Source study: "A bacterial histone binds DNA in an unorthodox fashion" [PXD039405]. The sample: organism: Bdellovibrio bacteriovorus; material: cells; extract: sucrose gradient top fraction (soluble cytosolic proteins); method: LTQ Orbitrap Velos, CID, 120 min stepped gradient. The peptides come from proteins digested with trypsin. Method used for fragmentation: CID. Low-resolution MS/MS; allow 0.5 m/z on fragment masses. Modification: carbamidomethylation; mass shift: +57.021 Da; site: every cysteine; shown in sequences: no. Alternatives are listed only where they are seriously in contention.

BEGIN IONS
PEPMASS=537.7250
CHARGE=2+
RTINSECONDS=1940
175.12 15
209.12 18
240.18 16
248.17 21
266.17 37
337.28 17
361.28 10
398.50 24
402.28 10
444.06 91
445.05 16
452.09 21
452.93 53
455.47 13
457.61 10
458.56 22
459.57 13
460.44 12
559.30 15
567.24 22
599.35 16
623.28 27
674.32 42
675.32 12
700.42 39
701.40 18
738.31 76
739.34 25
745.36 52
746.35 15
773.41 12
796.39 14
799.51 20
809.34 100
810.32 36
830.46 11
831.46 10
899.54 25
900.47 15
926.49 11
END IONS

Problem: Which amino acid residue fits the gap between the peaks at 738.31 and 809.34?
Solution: The step is 71.03; alanine (A) has residue mass 71.04 and matches it.

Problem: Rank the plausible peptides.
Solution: AGHADDM[+15.9949]WR (confidence 0.99)

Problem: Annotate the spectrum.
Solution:
* 175.12 = y1
* 361.28 = y2
* 623.28 = y4
* 738.31 = y5
* 809.34 = y6
* 266.17 = b3
* 337.28 = b4
* 452.09 = b5
* 567.24 = b6
* 248.17 = b3-H2O
* 739.34 = y5 isotope
* 810.32 = y6 isotope

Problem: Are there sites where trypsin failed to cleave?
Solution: Zero.

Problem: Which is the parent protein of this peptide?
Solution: Chorismate synthase (aroC, Q6MHP7, Bdellovibrio bacteriovorus), residues 107 to 115.

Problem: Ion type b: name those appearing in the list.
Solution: b3, b4, b5 and b6.